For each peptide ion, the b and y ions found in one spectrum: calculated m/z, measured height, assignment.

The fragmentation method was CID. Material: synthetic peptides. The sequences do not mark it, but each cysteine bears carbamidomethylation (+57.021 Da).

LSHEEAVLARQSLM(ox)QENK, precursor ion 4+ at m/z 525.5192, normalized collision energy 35
1) mz=147.1128; intensity=1; ion=y1
2) mz=201.1234; intensity=1; ion=b2
3) mz=234.1161; intensity=1; ion=b4^2
4) mz=259.6321; intensity=1; ion=y4^2
5) mz=261.1557; intensity=2; ion=y2
6) mz=298.6374; intensity=1; ion=b5^2
7) mz=333.1498; intensity=5; ion=y5^2
8) mz=334.1559; intensity=2; ion=b6^2
9) mz=338.1823; intensity=1; ion=b3
10) mz=383.6901; intensity=12; ion=b7^2
11) mz=383.8609; intensity=12; ion=y9^3
12) mz=389.6918; intensity=1; ion=y6^2
13) mz=390.1983; intensity=2; ion=y3
14) mz=407.5399; intensity=2; ion=y10^3
15) mz=412.2228; intensity=2; ion=b11^3
16) mz=433.2078; intensity=2; ion=y7^2
17) mz=440.2322; intensity=12; ion=b8^2
18) mz=441.2335; intensity=8; ion=b12^3
19) mz=445.2346; intensity=31; ion=y11^3
20) mz=467.2249; intensity=2; ion=b4
21) mz=475.7507; intensity=2; ion=b9^2
22) mz=478.2574; intensity=10; ion=y12^3
23) mz=478.9282; intensity=10; ion=b13^3
24) mz=497.2371; intensity=2; ion=y8^2
25) mz=518.2569; intensity=5; ion=y4
26) mz=544.9506; intensity=1; ion=y14^3
27) mz=570.6262; intensity=1; ion=b15^3
28) mz=575.2877; intensity=5; ion=y9^2
29) mz=587.9648; intensity=1; ion=y15^3
30) mz=596.2675; intensity=2; ion=b5
31) mz=610.8062; intensity=55; ion=y10^2
32) mz=613.6404; intensity=1; ion=b16^3
33) mz=617.8306; intensity=3; ion=b11^2
34) mz=633.6511; intensity=2; ion=y16^3
35) mz=651.6547; intensity=1; ion=b17^3
36) mz=661.3466; intensity=17; ion=b12^2
37) mz=662.6618; intensity=6; ion=y17^3
38) mz=665.2923; intensity=19; ion=y5
39) mz=667.3046; intensity=100; ion=b6
40) mz=667.3483; intensity=100; ion=y11^2
41) mz=716.8824; intensity=7; ion=y12^2
42) mz=717.8886; intensity=10; ion=b13^2
43) mz=752.4011; intensity=2; ion=y13^2
44) mz=766.3730; intensity=19; ion=b7
45) mz=778.3763; intensity=1; ion=y6
46) mz=791.4063; intensity=3; ion=b14^2
47) mz=855.4356; intensity=1; ion=b15^2
48) mz=865.4084; intensity=1; ion=y7
49) mz=879.4570; intensity=1; ion=b8
50) mz=881.4436; intensity=1; ion=y15^2
51) mz=950.4942; intensity=1; ion=b9
52) mz=993.4670; intensity=1; ion=y8
53) mz=993.4891; intensity=1; ion=y17^2
54) mz=1106.5953; intensity=1; ion=b10
55) mz=1234.6538; intensity=1; ion=b11
56) mz=1321.6859; intensity=1; ion=b12
57) mz=1434.7699; intensity=1; ion=b13

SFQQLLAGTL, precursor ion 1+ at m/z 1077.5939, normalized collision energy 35
1) mz=361.2082; intensity=1; ion=y4
2) mz=363.1663; intensity=1; ion=b3
3) mz=474.2922; intensity=1; ion=y5
4) mz=491.2249; intensity=1; ion=b4
5) mz=587.3763; intensity=6; ion=y6
6) mz=604.3090; intensity=12; ion=b5
7) mz=715.4349; intensity=3; ion=y7
8) mz=717.3930; intensity=26; ion=b6
9) mz=788.4301; intensity=61; ion=b7
10) mz=843.4935; intensity=3; ion=y8
11) mz=845.4516; intensity=31; ion=b8
12) mz=946.4993; intensity=100; ion=b9
13) mz=990.5618; intensity=1; ion=y9

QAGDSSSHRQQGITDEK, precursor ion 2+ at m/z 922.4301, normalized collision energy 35
1) mz=276.1554; intensity=6; ion=y2
2) mz=391.1823; intensity=2; ion=y3
3) mz=459.1834; intensity=1; ion=b5
4) mz=492.2300; intensity=8; ion=y4
5) mz=605.3141; intensity=1; ion=y5
6) mz=620.2767; intensity=1; ion=b12^2
7) mz=633.2474; intensity=1; ion=b7
8) mz=649.8260; intensity=1; ion=y11^2
9) mz=662.3356; intensity=10; ion=y6
10) mz=736.8580; intensity=100; ion=y13^2
11) mz=784.8560; intensity=52; ion=b15^2
12) mz=790.3941; intensity=4; ion=y7
13) mz=794.3715; intensity=2; ion=y14^2
14) mz=822.8823; intensity=16; ion=y15^2
15) mz=858.4008; intensity=17; ion=y16^2
16) mz=926.4075; intensity=1; ion=b9
17) mz=1054.4661; intensity=5; ion=b10
18) mz=1074.5538; intensity=8; ion=y9
19) mz=1182.5247; intensity=4; ion=b11
20) mz=1211.6127; intensity=1; ion=y10
21) mz=1239.5461; intensity=1; ion=b12
22) mz=1298.6448; intensity=1; ion=y11
23) mz=1352.6301; intensity=7; ion=b13
24) mz=1385.6768; intensity=1; ion=y12
25) mz=1453.6779; intensity=1; ion=b14
26) mz=1472.7089; intensity=11; ion=y13
27) mz=1568.7048; intensity=13; ion=b15

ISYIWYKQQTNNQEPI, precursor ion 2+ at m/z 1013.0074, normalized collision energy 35
1) mz=358.1973; intensity=2; ion=y3
2) mz=364.1867; intensity=3; ion=b3
3) mz=477.2708; intensity=4; ion=b4
4) mz=486.2558; intensity=5; ion=y4
5) mz=600.2988; intensity=5; ion=y5
6) mz=600.3044; intensity=5; ion=y10^2
7) mz=656.3402; intensity=4; ion=b10^2
8) mz=663.3501; intensity=10; ion=b5
9) mz=713.3617; intensity=9; ion=b11^2
10) mz=714.3417; intensity=9; ion=y6
11) mz=770.3832; intensity=2; ion=b12^2
12) mz=815.3893; intensity=19; ion=y7
13) mz=826.4134; intensity=24; ion=b6
14) mz=831.4177; intensity=6; ion=y13^2
15) mz=834.4125; intensity=13; ion=b13^2
16) mz=898.9338; intensity=100; ion=b14^2
17) mz=912.9494; intensity=4; ion=y14^2
18) mz=943.4479; intensity=3; ion=y8
19) mz=947.4601; intensity=15; ion=b15^2
20) mz=954.5084; intensity=15; ion=b7
21) mz=956.4654; intensity=15; ion=y15^2
22) mz=1071.5065; intensity=15; ion=y9
23) mz=1082.5669; intensity=12; ion=b8
24) mz=1199.6014; intensity=19; ion=y10
25) mz=1210.6255; intensity=33; ion=b9
26) mz=1311.6732; intensity=16; ion=b10
27) mz=1362.6648; intensity=15; ion=y11
28) mz=1425.7162; intensity=15; ion=b11
29) mz=1539.7590; intensity=7; ion=b12
30) mz=1548.7441; intensity=12; ion=y12
31) mz=1661.8282; intensity=1; ion=y13
32) mz=1667.8176; intensity=7; ion=b13
33) mz=1796.8602; intensity=43; ion=b14

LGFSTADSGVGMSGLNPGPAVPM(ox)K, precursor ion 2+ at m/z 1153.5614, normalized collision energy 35
1) mz=391.2010; intensity=42; ion=y3
2) mz=405.2133; intensity=1; ion=b4
3) mz=490.2694; intensity=5; ion=y4
4) mz=506.2609; intensity=1; ion=b5
5) mz=561.3065; intensity=2; ion=y5
6) mz=577.2980; intensity=1; ion=b6
7) mz=592.3106; intensity=1; ion=y12^2
8) mz=658.3593; intensity=10; ion=y6
9) mz=686.3416; intensity=1; ion=y14^2
10) mz=692.3250; intensity=9; ion=b7
11) mz=715.3807; intensity=6; ion=y7
12) mz=764.3865; intensity=1; ion=y16^2
13) mz=779.3570; intensity=3; ion=b8
14) mz=807.9025; intensity=2; ion=y17^2
15) mz=812.4335; intensity=100; ion=y8
16) mz=836.3785; intensity=3; ion=b9
17) mz=865.4160; intensity=2; ion=y18^2
18) mz=926.4764; intensity=34; ion=y9
19) mz=935.4469; intensity=15; ion=b10
20) mz=951.4584; intensity=3; ion=y20^2
21) mz=992.4683; intensity=4; ion=b11
22) mz=994.9744; intensity=3; ion=y21^2
23) mz=1039.5604; intensity=6; ion=y10
24) mz=1068.5087; intensity=5; ion=y22^2
25) mz=1096.5819; intensity=21; ion=y11
26) mz=1123.5088; intensity=17; ion=b12
27) mz=1183.6140; intensity=29; ion=y12
28) mz=1210.5409; intensity=6; ion=b13
29) mz=1267.5624; intensity=4; ion=b14
30) mz=1314.6544; intensity=6; ion=y13
31) mz=1371.6759; intensity=55; ion=y14
32) mz=1380.6464; intensity=15; ion=b15
33) mz=1470.7444; intensity=8; ion=y15
34) mz=1494.6893; intensity=64; ion=b16
35) mz=1527.7657; intensity=16; ion=y16
36) mz=1591.7421; intensity=2; ion=b17
37) mz=1614.7979; intensity=15; ion=y17
38) mz=1648.7635; intensity=7; ion=b18
39) mz=1729.8248; intensity=10; ion=y18
40) mz=1745.8163; intensity=2; ion=b19
41) mz=1800.8619; intensity=4; ion=y19
42) mz=1816.8534; intensity=5; ion=b20
43) mz=1901.9095; intensity=1; ion=y20
44) mz=1915.9219; intensity=62; ion=b21

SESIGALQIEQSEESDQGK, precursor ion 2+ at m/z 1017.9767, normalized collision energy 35
1) mz=304.1139; intensity=1; ion=b3
2) mz=332.1928; intensity=6; ion=y3
3) mz=417.1980; intensity=1; ion=b4
4) mz=447.2198; intensity=8; ion=y4
5) mz=474.2195; intensity=1; ion=b5
6) mz=534.2518; intensity=22; ion=y5
7) mz=545.2566; intensity=5; ion=b6
8) mz=568.7388; intensity=1; ion=y10^2
9) mz=625.2808; intensity=1; ion=y11^2
10) mz=658.3406; intensity=9; ion=b7
11) mz=663.2944; intensity=21; ion=y6
12) mz=689.3101; intensity=1; ion=y12^2
13) mz=745.8521; intensity=1; ion=y13^2
14) mz=781.3707; intensity=1; ion=y14^2
15) mz=786.3992; intensity=12; ion=b8
16) mz=792.3370; intensity=20; ion=y7
17) mz=809.8814; intensity=4; ion=y15^2
18) mz=879.3690; intensity=53; ion=y8
19) mz=899.4833; intensity=24; ion=b9
20) mz=909.9395; intensity=10; ion=y17^2
21) mz=974.4607; intensity=2; ion=y18^2
22) mz=1007.4276; intensity=11; ion=y9
23) mz=1028.5259; intensity=5; ion=b10
24) mz=1136.4702; intensity=100; ion=y10
25) mz=1156.5845; intensity=13; ion=b11
26) mz=1243.6165; intensity=5; ion=b12
27) mz=1249.5543; intensity=68; ion=y11
28) mz=1372.6591; intensity=5; ion=b13
29) mz=1377.6128; intensity=53; ion=y12
30) mz=1490.6969; intensity=31; ion=y13
31) mz=1501.7017; intensity=7; ion=b14
32) mz=1561.7340; intensity=8; ion=y14
33) mz=1588.7336; intensity=3; ion=b15
34) mz=1618.7555; intensity=24; ion=y15
35) mz=1703.7606; intensity=5; ion=b16
36) mz=1731.8396; intensity=1; ion=y16
37) mz=1818.8716; intensity=1; ion=y17
38) mz=1831.8192; intensity=4; ion=b17
39) mz=1888.8407; intensity=1; ion=b18

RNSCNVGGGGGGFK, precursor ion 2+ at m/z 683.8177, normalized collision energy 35
1) mz=271.1513; intensity=6; ion=b2
2) mz=294.1812; intensity=14; ion=y2
3) mz=351.2027; intensity=13; ion=y3
4) mz=358.1833; intensity=4; ion=b3
5) mz=368.1928; intensity=1; ion=y9^2
6) mz=394.6770; intensity=1; ion=b7^2
7) mz=408.2242; intensity=17; ion=y4
8) mz=423.1878; intensity=1; ion=b8^2
9) mz=425.2143; intensity=1; ion=y10^2
10) mz=451.6985; intensity=2; ion=b9^2
11) mz=465.2456; intensity=17; ion=y5
12) mz=480.2092; intensity=3; ion=b10^2
13) mz=505.2296; intensity=1; ion=y11^2
14) mz=508.7200; intensity=4; ion=b11^2
15) mz=518.2140; intensity=11; ion=b4
16) mz=522.2671; intensity=25; ion=y6
17) mz=537.2307; intensity=9; ion=b12^2
18) mz=579.2885; intensity=33; ion=y7
19) mz=605.7671; intensity=2; ion=y13^2
20) mz=610.7649; intensity=6; ion=b13^2
21) mz=632.2569; intensity=36; ion=b5
22) mz=636.3100; intensity=100; ion=y8
23) mz=731.3253; intensity=69; ion=b6
24) mz=735.3784; intensity=21; ion=y9
25) mz=788.3468; intensity=41; ion=b7
26) mz=845.3683; intensity=29; ion=b8
27) mz=849.4213; intensity=11; ion=y10
28) mz=902.3897; intensity=27; ion=b9
29) mz=959.4112; intensity=25; ion=b10
30) mz=1009.4520; intensity=6; ion=y11
31) mz=1016.4327; intensity=29; ion=b11
32) mz=1073.4541; intensity=67; ion=b12
33) mz=1096.4840; intensity=9; ion=y12
34) mz=1210.5270; intensity=14; ion=y13
35) mz=1220.5226; intensity=69; ion=b13